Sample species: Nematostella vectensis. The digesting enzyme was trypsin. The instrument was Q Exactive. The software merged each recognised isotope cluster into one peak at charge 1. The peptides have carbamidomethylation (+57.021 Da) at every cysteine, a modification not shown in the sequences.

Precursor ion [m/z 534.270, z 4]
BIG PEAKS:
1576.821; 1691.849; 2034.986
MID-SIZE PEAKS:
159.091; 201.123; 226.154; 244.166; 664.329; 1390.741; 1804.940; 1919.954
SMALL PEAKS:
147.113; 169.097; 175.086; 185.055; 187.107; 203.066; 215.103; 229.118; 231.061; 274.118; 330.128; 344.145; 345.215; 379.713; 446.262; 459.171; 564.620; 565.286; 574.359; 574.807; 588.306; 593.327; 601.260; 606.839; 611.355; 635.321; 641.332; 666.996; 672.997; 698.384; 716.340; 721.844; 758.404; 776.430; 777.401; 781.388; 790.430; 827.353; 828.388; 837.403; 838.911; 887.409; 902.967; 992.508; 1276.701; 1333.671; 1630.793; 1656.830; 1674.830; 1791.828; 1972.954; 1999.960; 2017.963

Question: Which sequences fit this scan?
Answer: VDDIDWNKRPNSTFTTPK
Confidence: high

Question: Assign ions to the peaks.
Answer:
147.113  y1
159.091  imm(W)
187.107  a2
201.123  internal-DI-28
203.066  internal-DD-28
215.103  b2
226.154  y2-18
229.118  internal-DI
231.061  internal-DD
244.166  y2
330.128  b3
344.145  internal-DDI
345.215  y3
446.262  y4
459.171  internal-DDID
564.620  y14^3
574.807  y10^2
593.327  y5
902.967  y15^2
992.508  y9
1276.701  y11
1390.741  y12
1576.821  y13
1674.830  y14-17
1691.849  y14
1804.940  y15
1919.954  y16
2017.963  y17-17
2034.986  y17

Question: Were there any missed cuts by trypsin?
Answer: 1 altogether: after K8.